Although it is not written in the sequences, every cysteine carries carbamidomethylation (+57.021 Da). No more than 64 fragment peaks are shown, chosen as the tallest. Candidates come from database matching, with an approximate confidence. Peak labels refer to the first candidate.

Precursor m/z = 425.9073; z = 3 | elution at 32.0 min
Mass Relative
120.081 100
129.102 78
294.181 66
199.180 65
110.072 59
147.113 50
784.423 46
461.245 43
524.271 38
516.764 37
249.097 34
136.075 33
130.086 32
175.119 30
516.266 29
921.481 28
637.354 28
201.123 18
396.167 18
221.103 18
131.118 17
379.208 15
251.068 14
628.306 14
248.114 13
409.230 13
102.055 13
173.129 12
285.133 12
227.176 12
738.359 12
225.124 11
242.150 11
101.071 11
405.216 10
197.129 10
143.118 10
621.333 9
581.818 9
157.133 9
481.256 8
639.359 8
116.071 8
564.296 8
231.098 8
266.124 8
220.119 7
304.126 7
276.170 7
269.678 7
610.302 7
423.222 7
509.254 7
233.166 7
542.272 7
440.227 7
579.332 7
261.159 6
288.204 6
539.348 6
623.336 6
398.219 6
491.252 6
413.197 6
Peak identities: [(147.11, "y1"), (294.18, "y2"), (423.22, "y3"), (524.27, "y4"), (637.35, "y5"), (784.42, "y6"), (921.48, "y7"), (461.25, "y7^2"), (581.82, "y9^2"), (227.18, "b2"), (639.36, "b5"), (129.10, "y1-18"), (130.09, "y1-17"), (276.17, "y2-18"), (405.22, "y3-18"), (516.27, "y8-18^2"), (516.76, "y8-17^2"), (199.18, "a2"), (231.10, "int TE"), (233.17, "int FI-28"), (242.15, "int LQ"), (261.16, "int FI"), (266.12, "int QH"), (285.13, "int HF"), (379.21, "int LQH"), (398.22, "int HFI"), (491.25, "int FITE"), (101.07, "Imm-Q"), (102.06, "Imm-E"), (110.07, "Imm-H"), (120.08, "Imm-F")]
Suggested sequence: LLQHFITEFK 0.99
Formula: C62H94N14O15
Precursor mass error: -1.8 ppm
Cleavages seen: 9 of 9
Stretches of unproven order: none

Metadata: organism=Pocillopora acuta. The peptides result from digestion with trypsin. Mass spectrometer Q Exactive HF, fragmentation HCD.